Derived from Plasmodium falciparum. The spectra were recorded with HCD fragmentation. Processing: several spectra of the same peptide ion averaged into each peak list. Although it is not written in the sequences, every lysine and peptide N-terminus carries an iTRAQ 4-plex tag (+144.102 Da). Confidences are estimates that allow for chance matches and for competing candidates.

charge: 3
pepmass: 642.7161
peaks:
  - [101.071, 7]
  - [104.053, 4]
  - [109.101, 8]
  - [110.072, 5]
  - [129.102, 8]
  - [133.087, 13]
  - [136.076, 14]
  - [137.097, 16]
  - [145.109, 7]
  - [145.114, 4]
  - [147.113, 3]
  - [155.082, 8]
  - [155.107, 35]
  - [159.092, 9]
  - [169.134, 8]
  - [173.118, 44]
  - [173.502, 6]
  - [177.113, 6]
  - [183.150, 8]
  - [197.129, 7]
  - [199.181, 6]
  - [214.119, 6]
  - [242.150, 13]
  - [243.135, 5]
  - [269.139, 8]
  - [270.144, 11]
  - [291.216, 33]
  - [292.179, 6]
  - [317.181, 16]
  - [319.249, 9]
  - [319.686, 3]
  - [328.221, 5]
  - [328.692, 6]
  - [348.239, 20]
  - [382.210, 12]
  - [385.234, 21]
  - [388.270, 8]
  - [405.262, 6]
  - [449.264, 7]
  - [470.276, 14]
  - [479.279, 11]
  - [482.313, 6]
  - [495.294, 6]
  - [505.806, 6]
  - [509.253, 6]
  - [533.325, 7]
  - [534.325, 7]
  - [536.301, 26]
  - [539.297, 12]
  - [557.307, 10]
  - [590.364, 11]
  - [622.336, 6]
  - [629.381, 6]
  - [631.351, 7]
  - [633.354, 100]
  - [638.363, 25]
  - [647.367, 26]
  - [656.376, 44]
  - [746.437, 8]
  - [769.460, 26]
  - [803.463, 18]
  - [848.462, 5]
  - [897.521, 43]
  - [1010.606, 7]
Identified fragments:
  101.07 Imm-Q
  104.05 Imm-M
  145.11 cleaved tag
  155.08 internal PG
  242.15 internal IQ
  291.22 y1
  317.18 y5^2
  348.24 y2
  470.28 b3
  479.28 y3
  536.30 y4
  539.30 b4-H2O
  557.31 b4
  633.35 y5
  638.36 b5-H2O
  656.38 b5
  746.44 y6
  769.46 b6
  803.46 y7
  897.52 b7
  1010.61 b8
Putative peptide: DPISVIQILGLPGMGK (99%)
Molecular formula: C82[13C]6H152N20[15N]2O23S
Theoretical neutral mass: 1925.1263 Da
Backbone bonds with an ion: 13 of 15
Protein: Origin recognition complex subunit 5 (ORC5, O96237)
Residues: 294-309
Organism: Plasmodium falciparum
Order not shown by the fragments: D1-I3